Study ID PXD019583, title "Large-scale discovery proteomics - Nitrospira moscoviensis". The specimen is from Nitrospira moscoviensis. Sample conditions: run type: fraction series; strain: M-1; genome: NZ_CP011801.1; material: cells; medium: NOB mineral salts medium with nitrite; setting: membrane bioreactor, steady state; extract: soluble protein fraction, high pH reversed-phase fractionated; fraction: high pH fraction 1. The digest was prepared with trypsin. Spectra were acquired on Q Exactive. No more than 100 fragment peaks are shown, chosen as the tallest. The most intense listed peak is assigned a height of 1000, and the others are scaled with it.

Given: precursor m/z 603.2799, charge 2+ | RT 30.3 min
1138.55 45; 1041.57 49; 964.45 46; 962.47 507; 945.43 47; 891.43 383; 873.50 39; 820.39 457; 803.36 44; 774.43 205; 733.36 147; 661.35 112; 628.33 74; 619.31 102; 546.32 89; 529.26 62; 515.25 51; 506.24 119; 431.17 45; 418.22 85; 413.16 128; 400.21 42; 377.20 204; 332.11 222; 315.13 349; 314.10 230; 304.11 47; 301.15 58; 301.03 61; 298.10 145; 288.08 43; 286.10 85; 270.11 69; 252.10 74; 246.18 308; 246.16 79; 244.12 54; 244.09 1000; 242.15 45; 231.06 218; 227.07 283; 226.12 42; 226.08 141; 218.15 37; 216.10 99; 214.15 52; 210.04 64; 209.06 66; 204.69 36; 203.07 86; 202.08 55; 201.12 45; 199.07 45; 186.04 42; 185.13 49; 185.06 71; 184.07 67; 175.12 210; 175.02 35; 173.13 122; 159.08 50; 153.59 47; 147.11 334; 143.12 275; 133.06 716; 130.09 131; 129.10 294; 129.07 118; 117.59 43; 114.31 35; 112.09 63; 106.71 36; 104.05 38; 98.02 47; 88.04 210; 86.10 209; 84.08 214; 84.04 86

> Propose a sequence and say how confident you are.
DQAASNLEMAR, probability 99%

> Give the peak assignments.
175.12 [y1] | 246.16 [y2] | 377.20 [y3] | 506.24 [y4] | 619.31 [y5] | 733.36 [y6] | 820.39 [y7] | 891.43 [y8] | 962.47 [y9] | 244.09 [b2] | 315.13 [b3] | 226.08 [b2-18] | 227.07 [b2-17] | 298.10 [b3-17] | 88.04 [a1] | 216.10 [a2] | 159.08 [int. AS] | 184.07 [int. SN-18] | 202.08 [int. SN] | 84.04 [Imm-E-18] | 86.10 [Imm-L/I] | 104.05 [Imm-M] | 112.09 [Imm-R-17]

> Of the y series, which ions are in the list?
y1, y2, y3, y4, y5, y6, y7, y8 and y9.

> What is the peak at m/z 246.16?
You are looking at y2 at m/z 246.16, which corresponds to the last 2 residues (AR), charge 1+.

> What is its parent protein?
Putative Efflux transporter, RND family, MFP subunit, Macrolide-specific efflux protein (macA, A0A0K2G941), residues 99 to 109.